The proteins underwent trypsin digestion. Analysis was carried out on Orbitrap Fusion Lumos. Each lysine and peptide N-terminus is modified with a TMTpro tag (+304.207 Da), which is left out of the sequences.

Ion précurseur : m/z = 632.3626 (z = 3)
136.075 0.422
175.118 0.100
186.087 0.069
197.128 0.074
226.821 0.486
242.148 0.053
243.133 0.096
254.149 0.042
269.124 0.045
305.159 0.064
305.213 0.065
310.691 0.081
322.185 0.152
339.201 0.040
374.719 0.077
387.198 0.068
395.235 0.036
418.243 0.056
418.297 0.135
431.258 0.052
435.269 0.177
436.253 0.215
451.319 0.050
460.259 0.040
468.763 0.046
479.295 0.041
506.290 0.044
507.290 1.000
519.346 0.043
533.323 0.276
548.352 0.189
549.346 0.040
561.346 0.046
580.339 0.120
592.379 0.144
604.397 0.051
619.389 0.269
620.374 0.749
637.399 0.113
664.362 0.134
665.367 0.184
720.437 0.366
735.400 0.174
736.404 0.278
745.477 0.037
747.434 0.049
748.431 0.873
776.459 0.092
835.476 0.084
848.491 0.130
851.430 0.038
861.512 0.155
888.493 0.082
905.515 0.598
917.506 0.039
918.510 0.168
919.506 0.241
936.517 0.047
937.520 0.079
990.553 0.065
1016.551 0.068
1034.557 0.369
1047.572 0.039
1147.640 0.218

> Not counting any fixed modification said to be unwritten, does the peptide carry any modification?
Nope.

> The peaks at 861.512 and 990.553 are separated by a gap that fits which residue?
The distance between the peaks is 129.041, which fits the residue mass of glutamate (E), 129.043.

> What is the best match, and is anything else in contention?
- MALQLEGQTALLFR 99%

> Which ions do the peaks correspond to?
175.118: y1 | 186.087: int(GQ) | 242.148: int(LQ) | 243.133: int(LE) | 305.159: y2-NH3 | 305.213: tag ion | 322.185: y2 | 418.243: y3-NH3 | 435.269: y3 | 436.253: b1 | 479.295: a2 | 507.290: b2 | 548.352: y4 | 592.379: a3 | 619.389: y5 | 620.374: b3 | 720.437: y6 | 748.431: b4 | 848.491: y7 | 861.512: b5 | 888.493: y8-NH3 | 905.515: y8 | 990.553: b6 | 1016.551: y9-H2O | 1034.557: y9 | 1047.572: b7 | 1147.640: y10